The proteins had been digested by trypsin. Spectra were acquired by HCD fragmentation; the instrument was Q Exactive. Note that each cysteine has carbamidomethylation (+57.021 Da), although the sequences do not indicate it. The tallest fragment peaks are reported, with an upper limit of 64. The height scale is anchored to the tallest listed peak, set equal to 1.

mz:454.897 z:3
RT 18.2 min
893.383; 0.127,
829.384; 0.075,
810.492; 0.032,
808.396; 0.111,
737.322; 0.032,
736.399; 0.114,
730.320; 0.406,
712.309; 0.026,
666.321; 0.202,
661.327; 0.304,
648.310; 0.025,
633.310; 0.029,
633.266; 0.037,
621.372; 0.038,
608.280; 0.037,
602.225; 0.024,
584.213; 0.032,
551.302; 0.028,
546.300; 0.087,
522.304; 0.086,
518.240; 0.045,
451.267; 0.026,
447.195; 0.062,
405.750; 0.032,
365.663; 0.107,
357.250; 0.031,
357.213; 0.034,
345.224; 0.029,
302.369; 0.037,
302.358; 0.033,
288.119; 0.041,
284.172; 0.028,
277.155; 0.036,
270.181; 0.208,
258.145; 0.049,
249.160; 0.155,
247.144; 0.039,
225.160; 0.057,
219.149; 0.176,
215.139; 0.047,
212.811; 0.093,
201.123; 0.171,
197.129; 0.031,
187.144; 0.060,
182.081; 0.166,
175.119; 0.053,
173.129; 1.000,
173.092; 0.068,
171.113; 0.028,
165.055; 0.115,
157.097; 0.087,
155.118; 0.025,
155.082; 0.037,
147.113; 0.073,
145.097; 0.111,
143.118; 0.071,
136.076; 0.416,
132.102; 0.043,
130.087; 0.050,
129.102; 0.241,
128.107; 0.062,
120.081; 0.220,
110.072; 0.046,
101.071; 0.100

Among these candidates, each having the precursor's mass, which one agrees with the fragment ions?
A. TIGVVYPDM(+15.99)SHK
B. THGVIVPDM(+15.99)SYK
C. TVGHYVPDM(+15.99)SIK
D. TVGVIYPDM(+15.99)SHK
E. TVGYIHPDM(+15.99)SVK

TVGVIYPDM(+15.99)SHK (D).

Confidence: confident
Peak labels: 147.11 -> y(1) | 284.17 -> y(2) | 518.24 -> y(4) | 633.27 -> y(5) | 730.32 -> y(6) | 365.66 -> y(6)^2 | 893.38 -> y(7) | 447.20 -> y(7)^2 | 201.12 -> b(2) | 258.15 -> b(3) | 357.21 -> b(4) | 129.10 -> y(1)-H2O | 130.09 -> y(1)-NH3 | 666.32 -> y(6)-CH4SO | 712.31 -> y(6)-H2O | 829.38 -> y(7)-CH4SO | 173.13 -> a(2) | 157.10 -> int VG | 249.16 -> int IY-CO | 270.18 -> int GVI | 277.16 -> int IY | 584.21 -> int PDM(+15.99)SH | 110.07 -> immonium H | 136.08 -> immonium Y